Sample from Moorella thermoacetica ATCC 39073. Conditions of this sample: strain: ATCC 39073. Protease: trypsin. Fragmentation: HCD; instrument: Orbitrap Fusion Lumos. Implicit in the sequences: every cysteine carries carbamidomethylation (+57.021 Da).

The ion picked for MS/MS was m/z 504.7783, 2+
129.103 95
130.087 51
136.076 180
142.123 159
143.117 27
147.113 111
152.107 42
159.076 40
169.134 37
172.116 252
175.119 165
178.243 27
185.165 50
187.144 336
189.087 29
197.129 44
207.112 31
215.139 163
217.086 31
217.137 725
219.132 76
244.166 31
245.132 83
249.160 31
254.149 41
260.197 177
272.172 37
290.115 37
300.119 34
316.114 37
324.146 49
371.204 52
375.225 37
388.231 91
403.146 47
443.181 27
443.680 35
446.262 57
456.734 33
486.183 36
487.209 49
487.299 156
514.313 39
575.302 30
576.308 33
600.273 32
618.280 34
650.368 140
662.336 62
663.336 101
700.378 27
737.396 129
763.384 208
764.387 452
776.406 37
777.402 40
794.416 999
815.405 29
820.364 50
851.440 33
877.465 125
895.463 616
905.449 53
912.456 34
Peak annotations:
136.076 imm(Y)
159.076 internal TG
175.119 y_1
187.144 a_2
197.129 b_2-H2O
215.139 b_2
244.166 a_3
254.149 b_3-H2O
371.204 y_3-NH3
388.231 y_3
487.299 y_4
650.368 y_5
737.396 y_6
776.406 y_7-H2O
794.416 y_7
895.463 y_8
Candidate: ITGSYVNVR (99%)
PTMs: none
Chemical formula: C44H73N13O14
Precursor error: +2.0 ppm
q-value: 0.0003
Apparently also in the isolation window: MITSEADIK [z=2] - y_1 147.113, b_2 245.132, y_2 260.197, y_3 375.225, y_4 446.262, y_5 575.302, y_6 662.336, y_7 763.384